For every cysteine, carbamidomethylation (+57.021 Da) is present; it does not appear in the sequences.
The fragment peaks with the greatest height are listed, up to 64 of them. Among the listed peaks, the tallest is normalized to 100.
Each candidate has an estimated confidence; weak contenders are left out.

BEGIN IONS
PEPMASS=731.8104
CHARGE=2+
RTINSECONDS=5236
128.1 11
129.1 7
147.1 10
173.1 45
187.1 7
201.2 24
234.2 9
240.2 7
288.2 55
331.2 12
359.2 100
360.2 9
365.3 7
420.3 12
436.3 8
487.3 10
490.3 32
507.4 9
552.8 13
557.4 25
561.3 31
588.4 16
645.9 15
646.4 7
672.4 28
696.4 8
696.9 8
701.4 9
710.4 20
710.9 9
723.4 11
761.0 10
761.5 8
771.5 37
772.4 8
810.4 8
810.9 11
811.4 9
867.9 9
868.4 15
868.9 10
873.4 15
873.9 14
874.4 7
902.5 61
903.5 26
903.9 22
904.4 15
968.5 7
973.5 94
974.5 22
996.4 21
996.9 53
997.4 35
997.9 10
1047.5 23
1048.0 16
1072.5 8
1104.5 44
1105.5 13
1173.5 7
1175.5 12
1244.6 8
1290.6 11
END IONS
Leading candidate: [Carbamyl]-EDAMAMVDHCLK (confidence 0.90)
Modified residues: carbamylation on the N-terminus | Formula: C58H95N17O21S3 | Calculated monoisotopic mass: 1461.6051 Da | Precursor error: +0.8 ppm | From protein: Matrin-3 (MATR3, P43243) | Species: Homo sapiens
Identified fragments: 147.1: y1; 173.1: b1; 288.2: b2; 331.2: a3; 359.2: b3; 360.2: b3 M+1; 420.3: y3; 487.3: y8++; 490.3: b4; 552.8: y9++; 557.4: y4; 561.3: b5; 588.4: y10++; 645.9: y11++; 672.4: y5; 771.5: y6; 772.4: y6 M+1; 902.5: y7; 903.5: y7 M+1; 973.5: y8; 974.5: y8 M+1; 1104.5: y9; 1105.5: y9 M+1; 1175.5: y10; 1290.6: y11

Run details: The sample originates from Homo sapiens. Digested with trypsin. Peptides were fragmented with HCD and the spectra were recorded on Orbitrap Fusion Lumos. Expect fragment mass errors of up to 0.5 m/z.